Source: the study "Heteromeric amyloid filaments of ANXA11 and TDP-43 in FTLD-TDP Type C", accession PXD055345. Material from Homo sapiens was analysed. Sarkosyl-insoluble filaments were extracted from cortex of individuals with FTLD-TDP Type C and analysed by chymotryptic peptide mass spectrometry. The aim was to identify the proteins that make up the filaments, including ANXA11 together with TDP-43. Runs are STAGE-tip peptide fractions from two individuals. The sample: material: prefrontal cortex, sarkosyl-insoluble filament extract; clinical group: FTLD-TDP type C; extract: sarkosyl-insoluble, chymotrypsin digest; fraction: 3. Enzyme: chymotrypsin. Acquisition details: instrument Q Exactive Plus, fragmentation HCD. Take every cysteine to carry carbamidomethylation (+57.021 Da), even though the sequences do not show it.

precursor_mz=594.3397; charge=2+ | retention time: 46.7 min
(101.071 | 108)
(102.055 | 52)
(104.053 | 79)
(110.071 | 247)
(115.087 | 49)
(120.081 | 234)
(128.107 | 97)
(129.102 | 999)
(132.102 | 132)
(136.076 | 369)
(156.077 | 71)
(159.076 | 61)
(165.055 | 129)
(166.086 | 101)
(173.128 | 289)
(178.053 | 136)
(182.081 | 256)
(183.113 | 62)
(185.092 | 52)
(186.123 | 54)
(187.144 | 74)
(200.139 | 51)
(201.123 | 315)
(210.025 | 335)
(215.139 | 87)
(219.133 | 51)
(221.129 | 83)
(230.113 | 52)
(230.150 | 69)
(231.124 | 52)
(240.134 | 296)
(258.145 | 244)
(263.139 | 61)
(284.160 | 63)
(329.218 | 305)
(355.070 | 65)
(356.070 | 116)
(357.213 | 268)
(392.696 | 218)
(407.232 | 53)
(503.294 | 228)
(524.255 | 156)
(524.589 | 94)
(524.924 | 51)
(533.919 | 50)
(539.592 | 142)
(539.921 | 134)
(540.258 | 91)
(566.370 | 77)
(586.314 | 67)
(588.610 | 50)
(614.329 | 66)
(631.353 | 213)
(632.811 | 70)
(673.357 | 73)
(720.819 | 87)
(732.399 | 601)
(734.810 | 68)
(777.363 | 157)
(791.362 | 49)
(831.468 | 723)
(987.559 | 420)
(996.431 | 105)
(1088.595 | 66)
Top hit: VTGVVTQGASRL (confidence 0.99)
PTMs: none; Precursor error: -1.8 ppm; Matched intensity: 43%; Cleavages seen: 7 of 11; Protein: Lactadherin (MFGE8, Q08431); Residues: 138-149; Taxon: Homo sapiens; Order not shown by the fragments: V1-T2, G8-R11
Annotation: 101.071: Q immonium, 132.102: y1+, 173.128: a2+, 183.113: b2-H2O+, 201.123: b2+, 230.150: a3+, 240.134: b3-H2O+, 258.145: b3+, 329.218: a4+, 357.213: b4+, 407.232: y8-H2O++, 503.294: y5+, 614.329: y6-NH3+, 631.353: y6+, 732.399: y7+, 831.468: y8+, 987.559: y10+